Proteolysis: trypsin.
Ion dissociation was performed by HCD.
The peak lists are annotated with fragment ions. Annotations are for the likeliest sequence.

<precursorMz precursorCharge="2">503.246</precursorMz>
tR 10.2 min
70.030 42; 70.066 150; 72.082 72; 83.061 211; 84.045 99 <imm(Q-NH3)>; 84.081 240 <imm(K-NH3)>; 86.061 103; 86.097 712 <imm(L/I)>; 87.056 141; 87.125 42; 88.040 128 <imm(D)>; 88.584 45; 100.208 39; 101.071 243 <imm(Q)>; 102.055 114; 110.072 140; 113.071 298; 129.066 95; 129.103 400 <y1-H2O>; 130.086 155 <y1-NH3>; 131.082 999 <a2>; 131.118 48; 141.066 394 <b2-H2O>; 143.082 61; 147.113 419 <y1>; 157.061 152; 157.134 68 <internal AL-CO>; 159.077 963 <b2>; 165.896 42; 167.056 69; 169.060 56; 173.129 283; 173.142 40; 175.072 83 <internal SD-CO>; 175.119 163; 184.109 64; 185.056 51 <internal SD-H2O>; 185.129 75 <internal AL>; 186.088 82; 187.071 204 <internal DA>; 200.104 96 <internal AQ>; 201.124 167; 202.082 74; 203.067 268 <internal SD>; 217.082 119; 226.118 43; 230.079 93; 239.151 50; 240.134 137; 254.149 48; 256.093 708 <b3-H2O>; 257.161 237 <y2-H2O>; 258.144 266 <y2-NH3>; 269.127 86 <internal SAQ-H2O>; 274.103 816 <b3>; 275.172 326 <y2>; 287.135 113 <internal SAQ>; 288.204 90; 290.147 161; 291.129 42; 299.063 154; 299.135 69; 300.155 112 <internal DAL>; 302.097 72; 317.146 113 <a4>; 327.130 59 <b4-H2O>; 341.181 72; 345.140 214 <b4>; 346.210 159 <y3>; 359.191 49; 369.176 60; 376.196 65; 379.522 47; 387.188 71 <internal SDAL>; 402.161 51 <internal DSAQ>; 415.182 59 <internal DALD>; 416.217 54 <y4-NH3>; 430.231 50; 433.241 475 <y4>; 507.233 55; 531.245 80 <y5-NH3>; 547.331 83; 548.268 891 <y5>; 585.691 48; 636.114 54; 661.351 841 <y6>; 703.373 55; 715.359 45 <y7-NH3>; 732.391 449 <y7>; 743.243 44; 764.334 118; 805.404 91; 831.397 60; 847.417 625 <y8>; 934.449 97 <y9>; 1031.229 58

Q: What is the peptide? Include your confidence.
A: ASDALDSAQK 0.99